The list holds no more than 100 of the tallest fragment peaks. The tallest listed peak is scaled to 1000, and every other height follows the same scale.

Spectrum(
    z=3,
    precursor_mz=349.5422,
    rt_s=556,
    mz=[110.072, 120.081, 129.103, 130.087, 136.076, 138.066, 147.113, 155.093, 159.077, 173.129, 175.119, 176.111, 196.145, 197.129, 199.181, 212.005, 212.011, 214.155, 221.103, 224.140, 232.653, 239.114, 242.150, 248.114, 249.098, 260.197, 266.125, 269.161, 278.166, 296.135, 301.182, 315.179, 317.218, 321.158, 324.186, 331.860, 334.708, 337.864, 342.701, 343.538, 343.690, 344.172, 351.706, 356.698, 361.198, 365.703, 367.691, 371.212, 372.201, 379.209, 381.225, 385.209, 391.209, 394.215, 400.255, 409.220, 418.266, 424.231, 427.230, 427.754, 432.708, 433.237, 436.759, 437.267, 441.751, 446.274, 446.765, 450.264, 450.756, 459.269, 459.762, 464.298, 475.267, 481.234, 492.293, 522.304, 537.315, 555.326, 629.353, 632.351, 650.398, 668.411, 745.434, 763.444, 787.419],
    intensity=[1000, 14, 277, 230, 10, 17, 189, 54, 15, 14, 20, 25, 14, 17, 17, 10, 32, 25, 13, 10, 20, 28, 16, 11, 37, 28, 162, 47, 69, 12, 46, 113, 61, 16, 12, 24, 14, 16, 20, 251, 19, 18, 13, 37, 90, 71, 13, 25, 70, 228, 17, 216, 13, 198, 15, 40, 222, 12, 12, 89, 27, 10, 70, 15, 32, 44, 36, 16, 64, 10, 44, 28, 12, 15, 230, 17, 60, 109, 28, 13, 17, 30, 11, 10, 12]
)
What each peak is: 110.07: immonium H; 129.10: y1-H2O; 343.54: precursor-H2O+++; 492.29: b4; 130.09: y1-NH3; 379.21: b3; 418.27: y4; 385.21: b7-H2O++; 394.22: b7++; 147.11: y1; 266.13: b2; 315.18: b5++; 555.33: y5; 361.20: b3-H2O; 365.70: b6++; 278.17: y5++; 450.76: b8++; 317.22: y3; 537.32: y5-H2O; 269.16: y5-H2O++; 446.27: y8-H2O++; 409.22: internal-IHTG; 356.70: b6-H2O++; 249.10: b2-NH3; 446.77: y8-NH3++; 441.75: b8-H2O++; 668.41: y6; 260.20: y2; 629.35: b5; 239.11: internal-HT; 464.30: a4; 214.16: internal-QI-CO; 650.40: y6-H2O; 242.15: internal-QI; 159.08: internal-TG; 400.26: y4-H2O; 334.71: y6++; 221.10: internal-HT-H2O; 787.42: b7; 475.27: b4-NH3; 296.14: internal-HTG; 248.11: b2-H2O
Suggested sequence: HQIIHTGLK
ID confidence: firm
Calculated monoisotopic mass: 1045.6033 Da
Mass error: +1.4 ppm
Explained intensity: 82%
Cleavages seen: 7 of 8
From protein: Zinc finger protein 33B (ZNF33B, Q06732)
Protein positions: 515-523
Measured neutral mass: 1045.605 Da
Residues whose order the peaks leave open: H1-Q2

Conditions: Organism(s): Homo sapiens. Sample details: strain: U2OS; material: cells; method: Q Exactive HF; fraction: F5. The proteins were cleaved with trypsin. Method used for fragmentation: HCD.